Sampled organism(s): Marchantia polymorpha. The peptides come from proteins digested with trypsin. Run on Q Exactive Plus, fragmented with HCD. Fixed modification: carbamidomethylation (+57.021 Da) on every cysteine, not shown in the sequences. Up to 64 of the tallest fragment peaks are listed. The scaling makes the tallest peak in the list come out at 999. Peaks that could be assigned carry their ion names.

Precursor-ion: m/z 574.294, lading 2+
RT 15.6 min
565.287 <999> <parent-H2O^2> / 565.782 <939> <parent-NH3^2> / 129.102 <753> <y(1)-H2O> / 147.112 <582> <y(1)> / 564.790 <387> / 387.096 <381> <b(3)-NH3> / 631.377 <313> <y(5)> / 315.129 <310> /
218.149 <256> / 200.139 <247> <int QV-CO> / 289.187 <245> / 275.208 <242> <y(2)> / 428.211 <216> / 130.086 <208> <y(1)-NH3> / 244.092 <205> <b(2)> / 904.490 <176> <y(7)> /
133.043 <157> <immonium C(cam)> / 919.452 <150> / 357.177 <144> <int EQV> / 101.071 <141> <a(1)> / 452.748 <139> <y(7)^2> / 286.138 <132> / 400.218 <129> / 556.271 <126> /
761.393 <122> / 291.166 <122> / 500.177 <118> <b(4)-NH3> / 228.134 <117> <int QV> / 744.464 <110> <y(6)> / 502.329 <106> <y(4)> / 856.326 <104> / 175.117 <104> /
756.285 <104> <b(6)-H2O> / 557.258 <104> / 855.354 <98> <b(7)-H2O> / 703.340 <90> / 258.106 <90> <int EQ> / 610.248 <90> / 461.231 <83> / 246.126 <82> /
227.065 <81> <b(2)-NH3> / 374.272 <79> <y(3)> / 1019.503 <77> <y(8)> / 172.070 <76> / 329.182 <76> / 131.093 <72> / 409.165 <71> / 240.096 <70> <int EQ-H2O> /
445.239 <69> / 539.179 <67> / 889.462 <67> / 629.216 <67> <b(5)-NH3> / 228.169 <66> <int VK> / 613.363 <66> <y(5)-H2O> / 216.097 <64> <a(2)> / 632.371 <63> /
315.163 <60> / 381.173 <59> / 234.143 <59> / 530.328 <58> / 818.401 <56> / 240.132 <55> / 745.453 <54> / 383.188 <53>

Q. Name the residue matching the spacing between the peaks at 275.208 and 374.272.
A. For a gap of 99.064, the match is valine (V), with residue mass 99.068.

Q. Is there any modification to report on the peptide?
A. No reportable modification.

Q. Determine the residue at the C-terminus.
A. K = lysine.

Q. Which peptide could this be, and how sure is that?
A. QDCIEQVKK
Assignment confidence: 99%

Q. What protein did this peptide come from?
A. Succinate--CoA ligase [ADP-forming] subunit beta, mitochondrial (AXG93_1923s1180, A0A176VDU7), residues 225 to 233 (shared; other genes: 1).

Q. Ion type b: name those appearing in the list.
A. b2.

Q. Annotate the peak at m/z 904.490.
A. At m/z 904.490 the ion is y(7), which denotes the last 7 residues (CIEQVKK), charge 1+.